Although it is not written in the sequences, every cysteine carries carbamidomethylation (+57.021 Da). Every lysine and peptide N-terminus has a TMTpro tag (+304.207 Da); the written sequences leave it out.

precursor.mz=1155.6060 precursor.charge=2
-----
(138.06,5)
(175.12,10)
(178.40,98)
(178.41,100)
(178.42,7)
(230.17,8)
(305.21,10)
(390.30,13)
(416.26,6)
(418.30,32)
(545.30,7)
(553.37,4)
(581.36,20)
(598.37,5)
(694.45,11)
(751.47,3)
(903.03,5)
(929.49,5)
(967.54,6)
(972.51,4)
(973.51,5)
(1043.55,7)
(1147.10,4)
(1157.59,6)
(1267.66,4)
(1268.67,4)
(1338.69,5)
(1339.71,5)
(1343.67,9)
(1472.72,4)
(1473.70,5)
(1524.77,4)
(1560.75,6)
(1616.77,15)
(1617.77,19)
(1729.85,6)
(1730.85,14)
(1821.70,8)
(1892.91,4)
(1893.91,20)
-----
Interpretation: LYLGSEWNAANLEELQR, 0.99
Share of listed intensity explained: 43%
Cleavages seen: 12 of 16
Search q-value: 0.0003
Protein: Protein phosphatase Slingshot homolog 3 (SSH3, Q8TE77)
Taxon: Homo sapiens
Stretches of unproven order: A10-E13, L15-Q16
Ions assigned:
175.12  y(1)
416.26  y(3)
545.30  y(4)
972.51  y(8)
1043.55  y(9)
1157.59  y(10)
1343.67  y(11)
1472.72  y(12)
1616.77  y(14)
1729.85  y(15)
1892.91  y(16)
418.30  b(1)
581.36  b(2)
694.45  b(3)
751.47  b(4)
967.54  b(6)
1267.66  b(8)
1338.69  b(9)
390.30  a(1)
553.37  a(2)
1147.10  precursor-NH3^2
305.21  cleaved tag
1268.67  b(8) M+1
1339.71  b(9) M+1
1617.77  y(14) M+1

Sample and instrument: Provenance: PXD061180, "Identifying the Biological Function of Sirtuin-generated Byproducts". The sample analysed here came from Homo sapiens. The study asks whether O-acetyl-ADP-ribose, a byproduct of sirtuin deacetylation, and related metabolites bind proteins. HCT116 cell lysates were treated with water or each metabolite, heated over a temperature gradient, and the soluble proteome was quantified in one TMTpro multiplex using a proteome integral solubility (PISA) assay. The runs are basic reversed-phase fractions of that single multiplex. Sample details: strain: HCT116; material: cell lysate; extract: soluble fraction after 48-58 °C heat gradient; multiplexed treatments: water control, O-acetyl-ADP-ribose, ADP-ribose, nicotinamide, NAD, AMP (1 mM each). Digestion: trypsin. Measured on Orbitrap Fusion Lumos (HCD).